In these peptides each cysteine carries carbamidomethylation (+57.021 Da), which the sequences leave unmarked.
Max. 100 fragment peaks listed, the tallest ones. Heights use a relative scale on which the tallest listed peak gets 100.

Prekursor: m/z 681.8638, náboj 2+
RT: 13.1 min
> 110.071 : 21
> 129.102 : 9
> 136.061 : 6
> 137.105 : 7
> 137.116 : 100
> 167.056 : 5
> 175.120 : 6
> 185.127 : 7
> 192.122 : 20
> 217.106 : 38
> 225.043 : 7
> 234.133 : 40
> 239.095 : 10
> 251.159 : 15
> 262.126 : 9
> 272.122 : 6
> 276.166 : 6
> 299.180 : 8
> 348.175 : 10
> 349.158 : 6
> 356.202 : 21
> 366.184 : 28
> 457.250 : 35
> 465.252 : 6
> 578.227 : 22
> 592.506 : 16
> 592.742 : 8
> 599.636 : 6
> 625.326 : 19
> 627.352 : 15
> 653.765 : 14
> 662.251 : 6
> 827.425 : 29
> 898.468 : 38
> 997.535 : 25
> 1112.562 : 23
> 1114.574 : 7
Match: NK(+8.01)DVAAEAVTGSGK(+8.01) (prob. 0.99)
Theoretical neutral mass: 1361.7122 Da
Matched intensity: 62%
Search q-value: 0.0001
Protein: ATP-dependent RNA helicase DDX55 (DDX55, Q8NHQ9)
Residues: 46-59
Organism: Homo sapiens
Precursor neutral mass: 1361.713 Da
Residues the ladder does not order: N1-K2, A6-E7, A8-V9, S12-K14
Assigned peaks: 299.180 y3+, 356.202 y4+, 457.250 y5+, 627.352 y7+, 827.425 y9+, 898.468 y10+, 997.535 y11+, 1112.562 y12+, 251.159 b2+, 366.184 b3+, 465.252 b4+, 137.116 y1-H2O+, 234.133 b2-NH3+, 348.175 b3-H2O+, 349.158 b3-NH3+, 272.122 int AAE

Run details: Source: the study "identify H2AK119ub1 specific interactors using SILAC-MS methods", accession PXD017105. Derived from Homo sapiens. Sample details: strain: HEK293T; material: nuclear extract pull-down; extract: mononucleosome pull-down, in-gel digest; bait: H2AK119ub1 mononucleosome and unmodified H2A mononucleosome mixed. Proteins were digested with trypsin. Precursors were fragmented using HCD; instrument: Q Exactive.